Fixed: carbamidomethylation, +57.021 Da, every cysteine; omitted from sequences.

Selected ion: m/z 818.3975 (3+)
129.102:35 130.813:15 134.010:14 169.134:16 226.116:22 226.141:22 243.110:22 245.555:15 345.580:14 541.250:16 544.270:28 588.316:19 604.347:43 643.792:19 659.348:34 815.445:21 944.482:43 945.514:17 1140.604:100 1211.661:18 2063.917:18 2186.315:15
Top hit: NQANACQQQQAAPVEGVAGEQRV, very likely
Mods: only the fixed ones
Chemical formula: C98H161N35O37S
Error: +7.9 ppm
Matched intensity: 45%
Source protein: Spectrin alpha chain, erythrocytic 1 (SPTA1, P02549)
Location: 960-982
Taxon: Homo sapiens
Measured neutral mass: 2452.171 Da
Matched peaks: 243.110 = b2; 588.316 = y5; 659.348 = y6; 815.445 = y8; 944.482 = y9; 1140.604 = y11; 1211.661 = y12

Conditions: Material from Homo sapiens was analysed. Conditions of this sample: material: hemodialysis membrane eluate; clinical group: end stage renal disease; treatment: hemodialysis; extract: chaotropic buffer elution; time: day 5; method: Orbitrap Exploris 480 with FAIMS. The protease here was trypsin. Dissociation method: HCD.